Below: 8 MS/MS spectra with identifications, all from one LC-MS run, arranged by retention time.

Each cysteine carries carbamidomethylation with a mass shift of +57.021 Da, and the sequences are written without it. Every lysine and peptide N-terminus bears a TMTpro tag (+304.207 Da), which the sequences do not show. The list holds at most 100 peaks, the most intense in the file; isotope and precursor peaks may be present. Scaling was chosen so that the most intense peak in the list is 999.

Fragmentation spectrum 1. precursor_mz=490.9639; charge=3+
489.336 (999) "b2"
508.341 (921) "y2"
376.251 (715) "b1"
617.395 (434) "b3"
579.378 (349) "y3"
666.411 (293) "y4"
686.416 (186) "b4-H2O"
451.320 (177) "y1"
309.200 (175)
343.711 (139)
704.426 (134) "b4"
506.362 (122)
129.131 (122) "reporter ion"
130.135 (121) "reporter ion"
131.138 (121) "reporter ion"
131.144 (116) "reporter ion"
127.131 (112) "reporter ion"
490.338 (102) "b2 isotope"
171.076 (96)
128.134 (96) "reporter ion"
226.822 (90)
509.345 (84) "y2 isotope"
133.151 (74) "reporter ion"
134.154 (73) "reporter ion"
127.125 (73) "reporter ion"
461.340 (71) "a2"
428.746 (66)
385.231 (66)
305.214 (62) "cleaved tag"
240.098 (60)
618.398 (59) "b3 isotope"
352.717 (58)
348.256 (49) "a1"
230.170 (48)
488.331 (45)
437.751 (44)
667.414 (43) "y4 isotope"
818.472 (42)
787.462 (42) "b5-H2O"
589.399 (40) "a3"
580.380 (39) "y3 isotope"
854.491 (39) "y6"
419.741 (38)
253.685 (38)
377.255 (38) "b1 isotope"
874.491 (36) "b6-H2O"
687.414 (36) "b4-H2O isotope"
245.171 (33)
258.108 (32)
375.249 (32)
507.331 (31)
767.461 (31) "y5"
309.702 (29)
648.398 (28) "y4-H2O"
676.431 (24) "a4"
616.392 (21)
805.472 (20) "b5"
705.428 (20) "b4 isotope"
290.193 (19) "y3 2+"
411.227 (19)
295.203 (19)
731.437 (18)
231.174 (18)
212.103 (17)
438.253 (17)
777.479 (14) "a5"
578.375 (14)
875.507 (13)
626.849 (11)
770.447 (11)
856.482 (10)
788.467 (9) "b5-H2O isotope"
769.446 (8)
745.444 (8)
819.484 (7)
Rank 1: AIQSTSAGK (99%)

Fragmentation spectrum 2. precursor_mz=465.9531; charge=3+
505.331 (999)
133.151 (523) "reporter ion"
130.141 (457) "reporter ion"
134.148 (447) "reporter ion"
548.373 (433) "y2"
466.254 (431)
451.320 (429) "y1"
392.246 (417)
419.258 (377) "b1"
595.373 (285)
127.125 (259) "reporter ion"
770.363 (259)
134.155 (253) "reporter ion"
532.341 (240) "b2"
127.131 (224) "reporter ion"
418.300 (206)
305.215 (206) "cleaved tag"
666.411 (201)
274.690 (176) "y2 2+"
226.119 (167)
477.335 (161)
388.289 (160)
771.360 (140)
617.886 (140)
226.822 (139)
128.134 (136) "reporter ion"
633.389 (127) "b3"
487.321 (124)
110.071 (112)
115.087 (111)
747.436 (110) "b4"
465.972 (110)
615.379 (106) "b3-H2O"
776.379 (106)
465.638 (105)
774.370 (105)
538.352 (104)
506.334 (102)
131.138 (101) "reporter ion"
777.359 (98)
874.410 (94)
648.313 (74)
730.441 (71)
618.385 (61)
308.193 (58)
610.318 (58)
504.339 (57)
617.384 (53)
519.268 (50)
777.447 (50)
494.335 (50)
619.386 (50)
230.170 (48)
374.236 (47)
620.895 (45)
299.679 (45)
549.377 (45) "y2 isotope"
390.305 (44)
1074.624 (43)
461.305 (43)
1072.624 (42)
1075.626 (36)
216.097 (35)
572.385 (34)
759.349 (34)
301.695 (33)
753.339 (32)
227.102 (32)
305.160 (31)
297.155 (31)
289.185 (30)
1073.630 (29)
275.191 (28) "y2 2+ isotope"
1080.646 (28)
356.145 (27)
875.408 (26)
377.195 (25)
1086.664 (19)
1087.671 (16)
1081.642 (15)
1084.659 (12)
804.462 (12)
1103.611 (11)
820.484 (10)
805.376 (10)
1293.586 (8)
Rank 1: NLTNTPK (98%)
Probably mixed in: LHKPEEAAAMR (4+), giving y3 377.20, y5 519.27, y6 648.31, y7 777.36, y8 874.41

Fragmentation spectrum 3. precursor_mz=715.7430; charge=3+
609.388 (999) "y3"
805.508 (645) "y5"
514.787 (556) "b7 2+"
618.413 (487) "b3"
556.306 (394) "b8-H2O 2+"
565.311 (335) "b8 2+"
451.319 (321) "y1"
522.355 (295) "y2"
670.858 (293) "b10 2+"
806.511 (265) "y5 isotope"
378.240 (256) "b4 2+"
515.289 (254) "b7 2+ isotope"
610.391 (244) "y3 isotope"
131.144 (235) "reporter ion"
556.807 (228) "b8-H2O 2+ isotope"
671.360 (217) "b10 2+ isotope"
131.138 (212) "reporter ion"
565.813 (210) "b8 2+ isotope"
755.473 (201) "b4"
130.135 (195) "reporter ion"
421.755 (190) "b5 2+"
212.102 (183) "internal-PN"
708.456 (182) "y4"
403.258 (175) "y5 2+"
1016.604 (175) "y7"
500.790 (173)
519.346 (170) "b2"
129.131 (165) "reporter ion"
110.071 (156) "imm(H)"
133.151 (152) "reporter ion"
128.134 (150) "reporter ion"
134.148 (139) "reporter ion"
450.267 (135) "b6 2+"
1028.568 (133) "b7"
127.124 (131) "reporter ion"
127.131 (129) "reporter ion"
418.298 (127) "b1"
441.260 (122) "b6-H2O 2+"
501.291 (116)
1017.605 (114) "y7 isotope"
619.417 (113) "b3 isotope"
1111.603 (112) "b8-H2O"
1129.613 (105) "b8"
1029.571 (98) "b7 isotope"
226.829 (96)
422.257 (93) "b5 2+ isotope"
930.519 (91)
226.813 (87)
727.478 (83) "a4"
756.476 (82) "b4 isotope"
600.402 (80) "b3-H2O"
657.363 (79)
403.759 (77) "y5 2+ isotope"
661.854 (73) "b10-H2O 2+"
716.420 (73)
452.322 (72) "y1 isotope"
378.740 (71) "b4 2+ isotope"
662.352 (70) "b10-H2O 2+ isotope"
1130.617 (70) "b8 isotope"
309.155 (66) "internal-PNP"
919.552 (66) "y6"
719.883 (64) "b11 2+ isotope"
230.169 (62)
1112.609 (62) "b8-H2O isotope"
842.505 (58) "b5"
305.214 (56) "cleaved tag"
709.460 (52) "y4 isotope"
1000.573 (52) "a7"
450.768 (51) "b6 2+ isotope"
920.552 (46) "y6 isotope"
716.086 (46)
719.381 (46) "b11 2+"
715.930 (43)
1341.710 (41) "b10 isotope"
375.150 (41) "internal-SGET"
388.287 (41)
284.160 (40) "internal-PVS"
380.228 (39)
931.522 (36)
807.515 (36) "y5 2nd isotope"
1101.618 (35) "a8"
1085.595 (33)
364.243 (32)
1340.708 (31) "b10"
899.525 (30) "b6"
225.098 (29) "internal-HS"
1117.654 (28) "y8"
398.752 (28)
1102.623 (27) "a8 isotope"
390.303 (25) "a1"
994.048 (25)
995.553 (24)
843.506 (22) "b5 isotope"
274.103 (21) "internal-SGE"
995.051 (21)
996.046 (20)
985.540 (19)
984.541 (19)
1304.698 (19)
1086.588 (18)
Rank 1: ITVHSGETPNPVSAK (99%)

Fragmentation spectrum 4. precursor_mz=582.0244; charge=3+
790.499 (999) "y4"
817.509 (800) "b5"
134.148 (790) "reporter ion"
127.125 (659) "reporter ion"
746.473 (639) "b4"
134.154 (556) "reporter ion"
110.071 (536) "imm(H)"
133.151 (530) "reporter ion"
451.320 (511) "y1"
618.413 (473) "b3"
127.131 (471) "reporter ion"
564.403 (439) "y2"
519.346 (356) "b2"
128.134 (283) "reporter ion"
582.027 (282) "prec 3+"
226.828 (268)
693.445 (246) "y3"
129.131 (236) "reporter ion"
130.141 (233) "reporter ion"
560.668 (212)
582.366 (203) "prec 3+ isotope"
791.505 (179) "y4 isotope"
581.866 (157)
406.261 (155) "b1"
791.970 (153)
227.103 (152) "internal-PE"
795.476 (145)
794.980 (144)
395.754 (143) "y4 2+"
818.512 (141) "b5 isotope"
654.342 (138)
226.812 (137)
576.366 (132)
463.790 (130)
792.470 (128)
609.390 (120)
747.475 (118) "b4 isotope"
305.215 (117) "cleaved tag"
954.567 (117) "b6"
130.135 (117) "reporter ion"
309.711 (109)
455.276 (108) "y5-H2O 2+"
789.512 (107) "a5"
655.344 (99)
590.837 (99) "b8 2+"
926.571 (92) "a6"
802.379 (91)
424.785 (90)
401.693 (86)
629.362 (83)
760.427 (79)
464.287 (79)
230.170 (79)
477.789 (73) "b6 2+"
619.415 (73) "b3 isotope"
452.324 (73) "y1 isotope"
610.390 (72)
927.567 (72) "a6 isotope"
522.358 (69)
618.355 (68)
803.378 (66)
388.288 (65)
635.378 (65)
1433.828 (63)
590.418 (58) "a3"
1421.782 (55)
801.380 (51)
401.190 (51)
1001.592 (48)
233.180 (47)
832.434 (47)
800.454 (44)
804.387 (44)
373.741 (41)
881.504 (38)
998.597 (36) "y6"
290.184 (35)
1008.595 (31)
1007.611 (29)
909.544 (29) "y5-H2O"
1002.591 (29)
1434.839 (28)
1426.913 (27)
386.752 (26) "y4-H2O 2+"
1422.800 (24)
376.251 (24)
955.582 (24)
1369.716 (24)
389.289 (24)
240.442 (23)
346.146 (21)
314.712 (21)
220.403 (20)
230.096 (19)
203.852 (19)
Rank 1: TLVQAHPELK (99%)

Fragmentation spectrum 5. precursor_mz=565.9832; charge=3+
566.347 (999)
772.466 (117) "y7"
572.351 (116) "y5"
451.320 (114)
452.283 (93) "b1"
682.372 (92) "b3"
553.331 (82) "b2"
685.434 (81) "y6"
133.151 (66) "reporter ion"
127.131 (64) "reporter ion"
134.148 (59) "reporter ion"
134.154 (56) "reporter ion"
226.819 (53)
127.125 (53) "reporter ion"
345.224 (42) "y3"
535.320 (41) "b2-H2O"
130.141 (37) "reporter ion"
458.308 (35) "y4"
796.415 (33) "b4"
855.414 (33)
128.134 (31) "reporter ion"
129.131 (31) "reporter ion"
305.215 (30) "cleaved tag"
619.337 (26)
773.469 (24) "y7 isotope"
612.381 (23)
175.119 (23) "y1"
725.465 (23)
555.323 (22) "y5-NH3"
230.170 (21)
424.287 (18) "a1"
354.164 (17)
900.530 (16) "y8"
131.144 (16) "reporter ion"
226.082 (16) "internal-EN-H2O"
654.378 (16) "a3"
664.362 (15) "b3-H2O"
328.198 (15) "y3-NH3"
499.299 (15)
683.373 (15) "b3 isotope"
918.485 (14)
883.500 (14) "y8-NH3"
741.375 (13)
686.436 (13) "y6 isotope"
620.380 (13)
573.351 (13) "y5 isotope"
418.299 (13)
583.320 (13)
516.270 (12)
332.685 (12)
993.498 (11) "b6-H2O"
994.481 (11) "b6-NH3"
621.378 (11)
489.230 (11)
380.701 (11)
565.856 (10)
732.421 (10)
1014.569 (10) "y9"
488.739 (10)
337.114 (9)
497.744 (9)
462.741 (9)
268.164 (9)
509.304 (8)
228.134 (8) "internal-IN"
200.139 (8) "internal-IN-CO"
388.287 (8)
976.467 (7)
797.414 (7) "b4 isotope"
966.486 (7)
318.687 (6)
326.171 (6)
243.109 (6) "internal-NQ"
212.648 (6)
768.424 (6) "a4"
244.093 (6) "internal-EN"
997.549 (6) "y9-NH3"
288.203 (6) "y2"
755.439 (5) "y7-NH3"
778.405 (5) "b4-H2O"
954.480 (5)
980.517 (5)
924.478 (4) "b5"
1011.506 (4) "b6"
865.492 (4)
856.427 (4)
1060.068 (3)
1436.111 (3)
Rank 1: FTENQSINLGLR (99%)

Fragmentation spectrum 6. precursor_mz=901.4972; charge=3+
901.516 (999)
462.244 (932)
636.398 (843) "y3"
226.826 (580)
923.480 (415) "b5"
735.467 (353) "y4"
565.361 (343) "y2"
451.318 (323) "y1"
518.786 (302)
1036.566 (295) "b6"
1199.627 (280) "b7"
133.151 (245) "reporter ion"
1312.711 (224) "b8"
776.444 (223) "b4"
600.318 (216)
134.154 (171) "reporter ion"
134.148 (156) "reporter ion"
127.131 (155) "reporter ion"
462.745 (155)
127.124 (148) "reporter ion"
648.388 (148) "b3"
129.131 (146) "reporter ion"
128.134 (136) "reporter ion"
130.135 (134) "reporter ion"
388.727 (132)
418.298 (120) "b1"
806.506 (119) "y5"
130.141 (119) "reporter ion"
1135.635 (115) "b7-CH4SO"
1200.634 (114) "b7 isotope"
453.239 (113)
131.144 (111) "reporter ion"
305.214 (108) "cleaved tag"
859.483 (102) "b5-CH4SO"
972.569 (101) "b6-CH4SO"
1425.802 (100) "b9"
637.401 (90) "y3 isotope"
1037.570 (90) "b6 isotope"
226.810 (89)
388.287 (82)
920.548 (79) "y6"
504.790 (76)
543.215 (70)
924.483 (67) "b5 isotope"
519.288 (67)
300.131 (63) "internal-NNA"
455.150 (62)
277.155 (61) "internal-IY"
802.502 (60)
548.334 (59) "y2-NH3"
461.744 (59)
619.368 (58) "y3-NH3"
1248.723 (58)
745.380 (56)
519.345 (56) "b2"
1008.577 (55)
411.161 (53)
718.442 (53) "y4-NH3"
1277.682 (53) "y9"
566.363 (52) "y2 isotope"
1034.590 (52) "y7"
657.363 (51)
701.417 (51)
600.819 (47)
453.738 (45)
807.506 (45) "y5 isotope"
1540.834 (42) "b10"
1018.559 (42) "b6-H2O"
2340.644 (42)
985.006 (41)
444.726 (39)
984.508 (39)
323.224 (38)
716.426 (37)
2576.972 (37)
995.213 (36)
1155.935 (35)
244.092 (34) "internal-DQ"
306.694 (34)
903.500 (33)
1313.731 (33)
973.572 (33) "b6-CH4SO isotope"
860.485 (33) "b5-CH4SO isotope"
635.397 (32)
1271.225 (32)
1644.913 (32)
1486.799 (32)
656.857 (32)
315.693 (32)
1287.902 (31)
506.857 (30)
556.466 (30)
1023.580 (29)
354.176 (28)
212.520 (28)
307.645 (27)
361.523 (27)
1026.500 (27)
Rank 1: LTEQM(ox)IYLLDQNNAVANK (99%)

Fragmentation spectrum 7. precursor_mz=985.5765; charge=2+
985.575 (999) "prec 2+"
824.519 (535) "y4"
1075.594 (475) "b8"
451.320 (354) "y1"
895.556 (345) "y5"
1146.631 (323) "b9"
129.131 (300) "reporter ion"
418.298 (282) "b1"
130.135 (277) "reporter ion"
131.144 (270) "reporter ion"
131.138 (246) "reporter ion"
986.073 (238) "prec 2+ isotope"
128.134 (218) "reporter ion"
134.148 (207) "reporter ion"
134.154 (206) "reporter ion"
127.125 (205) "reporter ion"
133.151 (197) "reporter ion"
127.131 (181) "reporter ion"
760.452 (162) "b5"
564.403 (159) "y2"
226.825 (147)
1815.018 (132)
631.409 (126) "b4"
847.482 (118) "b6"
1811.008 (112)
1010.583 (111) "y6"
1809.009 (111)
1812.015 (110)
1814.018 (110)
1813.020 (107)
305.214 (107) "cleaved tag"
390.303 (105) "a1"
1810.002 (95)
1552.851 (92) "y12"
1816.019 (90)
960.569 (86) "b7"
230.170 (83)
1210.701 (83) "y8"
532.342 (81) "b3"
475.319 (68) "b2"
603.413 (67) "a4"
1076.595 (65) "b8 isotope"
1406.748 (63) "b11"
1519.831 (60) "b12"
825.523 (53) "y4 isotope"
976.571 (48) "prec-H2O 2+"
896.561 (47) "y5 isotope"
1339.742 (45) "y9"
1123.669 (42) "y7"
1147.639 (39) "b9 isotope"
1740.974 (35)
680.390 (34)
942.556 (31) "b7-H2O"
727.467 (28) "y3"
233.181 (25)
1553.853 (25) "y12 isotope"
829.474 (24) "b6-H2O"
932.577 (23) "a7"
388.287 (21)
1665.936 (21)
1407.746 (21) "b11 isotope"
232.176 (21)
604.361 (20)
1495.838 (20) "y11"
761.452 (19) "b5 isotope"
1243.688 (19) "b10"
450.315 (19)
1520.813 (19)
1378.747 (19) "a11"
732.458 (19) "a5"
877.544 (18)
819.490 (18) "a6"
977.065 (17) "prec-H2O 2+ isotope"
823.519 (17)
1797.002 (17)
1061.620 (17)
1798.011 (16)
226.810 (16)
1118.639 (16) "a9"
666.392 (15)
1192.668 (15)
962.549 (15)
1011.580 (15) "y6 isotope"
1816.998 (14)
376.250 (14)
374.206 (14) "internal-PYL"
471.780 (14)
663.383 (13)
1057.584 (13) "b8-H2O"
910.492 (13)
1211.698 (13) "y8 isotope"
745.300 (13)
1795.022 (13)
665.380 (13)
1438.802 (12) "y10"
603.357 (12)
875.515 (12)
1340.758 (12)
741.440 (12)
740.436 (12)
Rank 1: IGGVESLDAPYLK (99%)

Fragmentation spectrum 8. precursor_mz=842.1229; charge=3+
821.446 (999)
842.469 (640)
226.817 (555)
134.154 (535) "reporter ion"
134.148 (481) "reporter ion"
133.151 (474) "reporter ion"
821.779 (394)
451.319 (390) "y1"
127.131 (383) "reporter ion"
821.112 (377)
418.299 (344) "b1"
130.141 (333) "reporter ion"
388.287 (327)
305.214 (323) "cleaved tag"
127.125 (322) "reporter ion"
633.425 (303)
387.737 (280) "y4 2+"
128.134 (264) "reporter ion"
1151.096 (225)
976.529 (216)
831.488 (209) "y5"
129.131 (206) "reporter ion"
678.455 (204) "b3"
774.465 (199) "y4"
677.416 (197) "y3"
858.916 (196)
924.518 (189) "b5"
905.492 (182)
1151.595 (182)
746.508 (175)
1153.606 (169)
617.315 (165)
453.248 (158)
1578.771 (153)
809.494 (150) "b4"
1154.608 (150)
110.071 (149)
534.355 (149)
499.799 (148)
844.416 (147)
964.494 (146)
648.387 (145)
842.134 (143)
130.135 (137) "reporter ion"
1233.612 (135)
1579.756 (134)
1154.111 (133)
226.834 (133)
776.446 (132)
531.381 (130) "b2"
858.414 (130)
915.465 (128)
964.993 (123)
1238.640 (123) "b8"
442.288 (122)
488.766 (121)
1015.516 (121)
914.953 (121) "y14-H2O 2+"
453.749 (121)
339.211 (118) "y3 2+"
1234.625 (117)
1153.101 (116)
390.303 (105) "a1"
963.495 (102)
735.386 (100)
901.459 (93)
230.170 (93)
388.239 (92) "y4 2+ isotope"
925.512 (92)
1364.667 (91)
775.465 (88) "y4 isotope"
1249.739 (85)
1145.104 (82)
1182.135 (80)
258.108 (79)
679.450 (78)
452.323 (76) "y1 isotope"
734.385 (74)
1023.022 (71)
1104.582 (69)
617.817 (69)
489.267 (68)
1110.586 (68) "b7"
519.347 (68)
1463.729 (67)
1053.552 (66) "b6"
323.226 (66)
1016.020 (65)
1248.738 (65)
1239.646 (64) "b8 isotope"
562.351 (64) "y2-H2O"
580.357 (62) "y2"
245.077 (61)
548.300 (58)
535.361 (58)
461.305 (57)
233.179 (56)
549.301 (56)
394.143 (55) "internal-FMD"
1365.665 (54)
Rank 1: ILFMDEGQVVEQGPPEK (99%)

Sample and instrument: Species sampled: Bdellovibrio bacteriovorus HD100. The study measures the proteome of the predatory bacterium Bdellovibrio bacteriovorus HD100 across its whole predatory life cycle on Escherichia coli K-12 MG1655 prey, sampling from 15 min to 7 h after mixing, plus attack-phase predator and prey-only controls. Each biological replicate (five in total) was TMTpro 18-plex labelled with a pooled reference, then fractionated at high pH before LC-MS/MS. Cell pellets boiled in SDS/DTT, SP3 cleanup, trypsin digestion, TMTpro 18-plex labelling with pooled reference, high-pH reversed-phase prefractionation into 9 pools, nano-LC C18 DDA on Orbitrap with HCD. Conditions of this sample: strain: HD100 and K-12 MG1655; material: cell pellet; genotype: wild type; medium: Ca/HEPES buffer. The enzyme used for digestion was trypsin. The mass spectrometer used for acquisition was Orbitrap Fusion Lumos.